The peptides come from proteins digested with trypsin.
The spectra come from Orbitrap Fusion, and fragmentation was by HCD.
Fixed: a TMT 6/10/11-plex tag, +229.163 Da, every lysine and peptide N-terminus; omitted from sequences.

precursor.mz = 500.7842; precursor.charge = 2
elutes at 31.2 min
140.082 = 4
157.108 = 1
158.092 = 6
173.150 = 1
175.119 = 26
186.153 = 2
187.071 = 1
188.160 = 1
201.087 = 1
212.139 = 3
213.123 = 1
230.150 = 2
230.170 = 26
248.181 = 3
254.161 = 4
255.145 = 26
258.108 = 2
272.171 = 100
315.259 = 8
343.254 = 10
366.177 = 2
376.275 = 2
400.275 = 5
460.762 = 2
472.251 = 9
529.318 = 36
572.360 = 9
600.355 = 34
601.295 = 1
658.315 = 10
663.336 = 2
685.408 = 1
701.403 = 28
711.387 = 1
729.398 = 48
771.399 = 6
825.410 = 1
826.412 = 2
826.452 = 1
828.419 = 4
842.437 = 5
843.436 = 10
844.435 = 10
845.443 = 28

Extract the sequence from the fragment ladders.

The neutral mass of the precursor (m/z 500.7842, 2+) is 999.554 Da.

y series, C-terminal end first, starting from the mass of water plus a proton (19.018):
y1 175.119: +156.101 = R
y2 272.171: +97.052 = P
y4 472.251: +200.080 = a gap that may be A + E, or C + P (this step gives no order)
y5 601.295: +129.044 = E
y6 658.315: +57.020 = G
The last y ion falls 342.25 short of MH+, which corresponds to L/I with the terminal +229.16

b ions, from the N-terminus, starting at a proton (1.007):
b1 343.254: +342.247 = L/I with the terminal +229.16
b2 400.275: +57.021 = G
b3 529.318: +129.043 = E
b4 600.355: +71.037 = A
b5 729.398: +129.043 = E
b6 826.452: +97.054 = P
Last b ion to whole peptide (MH+, less water): 156.10 = R

Matched to LGEAEPR, 999.555 Da calc. The mass differences alone cannot distinguish L from I.

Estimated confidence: almost certain
Fragment matches:
157.108 y1-18
158.092 y1-17
175.119 y1
187.071 GE internal
201.087 EA internal
230.170 whole tag
254.161 y2-18
255.145 y2-17
258.108 GEA internal
272.171 y2
315.259 a1
343.254 b1
400.275 b2
472.251 y4
529.318 b3
572.360 a4
600.355 b4
601.295 y5
658.315 y6
701.403 a5
711.387 b5-18
729.398 b5
826.452 b6